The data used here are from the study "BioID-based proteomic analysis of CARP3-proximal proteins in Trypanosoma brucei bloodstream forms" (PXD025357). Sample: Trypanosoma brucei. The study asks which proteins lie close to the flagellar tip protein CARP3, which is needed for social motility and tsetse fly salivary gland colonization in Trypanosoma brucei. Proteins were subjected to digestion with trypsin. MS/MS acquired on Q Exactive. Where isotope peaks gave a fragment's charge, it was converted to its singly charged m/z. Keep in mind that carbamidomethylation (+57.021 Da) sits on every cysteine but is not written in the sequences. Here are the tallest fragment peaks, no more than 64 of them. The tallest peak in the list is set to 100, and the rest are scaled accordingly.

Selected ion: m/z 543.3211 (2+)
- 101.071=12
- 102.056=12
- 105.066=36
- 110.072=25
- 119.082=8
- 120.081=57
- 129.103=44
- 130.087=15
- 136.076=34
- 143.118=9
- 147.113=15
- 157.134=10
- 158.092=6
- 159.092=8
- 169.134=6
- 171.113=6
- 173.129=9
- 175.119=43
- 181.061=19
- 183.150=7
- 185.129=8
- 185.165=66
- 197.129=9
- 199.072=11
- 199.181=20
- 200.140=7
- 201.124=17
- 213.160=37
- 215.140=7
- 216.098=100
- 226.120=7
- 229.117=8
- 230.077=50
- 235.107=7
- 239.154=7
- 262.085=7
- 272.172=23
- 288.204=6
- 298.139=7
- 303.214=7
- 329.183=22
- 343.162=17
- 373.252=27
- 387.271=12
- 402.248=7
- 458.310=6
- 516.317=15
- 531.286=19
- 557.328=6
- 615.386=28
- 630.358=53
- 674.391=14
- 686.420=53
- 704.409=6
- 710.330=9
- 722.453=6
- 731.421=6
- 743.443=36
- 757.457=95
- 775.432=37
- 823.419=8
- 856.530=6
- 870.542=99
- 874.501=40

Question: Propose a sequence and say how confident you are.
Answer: SQLAAVEVLR - 0.99

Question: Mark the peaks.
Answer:
- Imm-Q, 101.07
- Imm-E, 102.06
- y1-NH3, 158.09
- y1, 175.12
- b2-NH3, 199.07
- b2, 216.10
- y2, 288.20
- b3, 329.18
- y3, 387.27
- y4, 516.32
- y5, 615.39
- y6, 686.42
- y7, 757.46
- y8, 870.54